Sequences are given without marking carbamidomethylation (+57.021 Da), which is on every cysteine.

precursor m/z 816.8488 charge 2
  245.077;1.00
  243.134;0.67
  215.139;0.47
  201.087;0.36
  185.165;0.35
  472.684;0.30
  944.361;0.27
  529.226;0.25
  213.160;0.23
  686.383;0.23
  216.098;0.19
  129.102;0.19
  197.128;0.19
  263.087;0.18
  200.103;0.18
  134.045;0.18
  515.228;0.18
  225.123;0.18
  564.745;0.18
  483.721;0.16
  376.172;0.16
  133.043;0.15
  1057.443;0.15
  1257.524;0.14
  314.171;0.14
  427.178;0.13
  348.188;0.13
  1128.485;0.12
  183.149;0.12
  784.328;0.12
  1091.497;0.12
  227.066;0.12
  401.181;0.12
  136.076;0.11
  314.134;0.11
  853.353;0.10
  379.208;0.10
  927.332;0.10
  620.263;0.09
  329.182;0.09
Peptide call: QIHEEM(ox)CLAELED (very strong, 99%)
Mods: oxidation on M6 | Molecular formula: C66H105N17O27S2 | Share of listed intensity explained: 63% | Backbone bonds with an ion: 8 of 12 | Protein: Flavodoxin (fldA, B6EHM0) | Observed mass: 1631.683 Da | Order taken from the database: Q1-H3, E4-M6
Identified fragments:
- y2-H2O, 245.077
- internal EL, 243.134
- internal EL-CO, 215.139
- internal AE, 201.087
- b7^2, 472.684
- b7, 944.361
- b8^2, 529.226
- y2, 263.087
- y1, 134.045
- b2-NH3, 225.123
- b9^2, 564.745
- y3, 376.172
- immonium C(cam), 133.043
- b8, 1057.443
- b10, 1257.524
- internal LAE, 314.171
- b9, 1128.485
- b6, 784.328
- b3, 379.208
- b7-NH3, 927.332
- b5-NH3, 620.263

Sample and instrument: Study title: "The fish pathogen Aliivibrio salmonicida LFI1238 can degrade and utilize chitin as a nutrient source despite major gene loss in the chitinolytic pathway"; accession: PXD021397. Sample species: Aliivibrio salmonicida LFI1238. Cleavage enzyme: trypsin. These are HCD spectra acquired on Q Exactive.